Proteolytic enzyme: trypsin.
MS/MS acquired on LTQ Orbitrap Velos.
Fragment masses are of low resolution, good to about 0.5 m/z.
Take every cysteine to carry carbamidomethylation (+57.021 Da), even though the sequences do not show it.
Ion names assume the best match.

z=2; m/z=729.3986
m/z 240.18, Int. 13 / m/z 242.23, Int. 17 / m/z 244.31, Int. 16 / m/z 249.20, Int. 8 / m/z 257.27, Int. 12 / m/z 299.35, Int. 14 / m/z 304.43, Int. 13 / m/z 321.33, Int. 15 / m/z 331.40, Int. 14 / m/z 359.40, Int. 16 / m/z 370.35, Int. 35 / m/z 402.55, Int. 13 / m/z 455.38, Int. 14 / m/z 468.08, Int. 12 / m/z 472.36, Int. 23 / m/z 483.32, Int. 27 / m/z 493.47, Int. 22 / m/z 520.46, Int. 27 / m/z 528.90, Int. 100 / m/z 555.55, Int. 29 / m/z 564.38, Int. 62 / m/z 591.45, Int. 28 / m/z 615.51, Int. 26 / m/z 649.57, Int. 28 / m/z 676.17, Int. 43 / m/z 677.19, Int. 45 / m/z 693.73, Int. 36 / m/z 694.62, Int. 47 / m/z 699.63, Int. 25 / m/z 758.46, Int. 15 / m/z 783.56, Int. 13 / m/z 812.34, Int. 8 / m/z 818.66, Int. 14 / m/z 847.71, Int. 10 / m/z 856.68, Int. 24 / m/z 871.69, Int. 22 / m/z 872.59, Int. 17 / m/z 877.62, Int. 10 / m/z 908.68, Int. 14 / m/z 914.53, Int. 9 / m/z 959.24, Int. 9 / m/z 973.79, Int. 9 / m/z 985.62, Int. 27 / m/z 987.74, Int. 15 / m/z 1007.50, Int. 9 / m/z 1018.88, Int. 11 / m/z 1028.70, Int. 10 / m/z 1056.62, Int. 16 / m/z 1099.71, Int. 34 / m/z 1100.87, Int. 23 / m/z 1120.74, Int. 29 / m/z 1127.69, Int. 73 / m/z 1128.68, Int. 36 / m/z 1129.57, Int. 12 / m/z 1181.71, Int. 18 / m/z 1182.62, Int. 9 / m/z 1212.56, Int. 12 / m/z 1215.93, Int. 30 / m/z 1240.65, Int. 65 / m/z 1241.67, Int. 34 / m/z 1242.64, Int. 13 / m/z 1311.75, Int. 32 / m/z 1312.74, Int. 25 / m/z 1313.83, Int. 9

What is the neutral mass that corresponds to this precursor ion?
That works out to 1456.783 Da: (m/z − 1.00728) × 2.

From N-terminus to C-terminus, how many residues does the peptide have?
Length: 14 residues.

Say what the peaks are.
y3 = 331.40, b3 = 359.40, y5-H2O = 455.38, b10++ = 528.90, b11++ = 564.38, b7 = 758.46, y8-H2O = 783.56, b9 = 985.62, b10 = 1056.62, y11 = 1099.71, y11 M+1 = 1100.87, b11 = 1127.69, b11 M+1 = 1128.68, b12 = 1240.65, b12 M+1 = 1241.67, b13 = 1311.75, b13 M+1 = 1312.74

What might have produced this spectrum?
1. AMRPSNTLNAAIAK: almost certain, 99%

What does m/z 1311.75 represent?
The annotation at m/z 1311.75 is b13, which stands for the first 13 residues (AMRPSNTLNAAIA), charge 1+.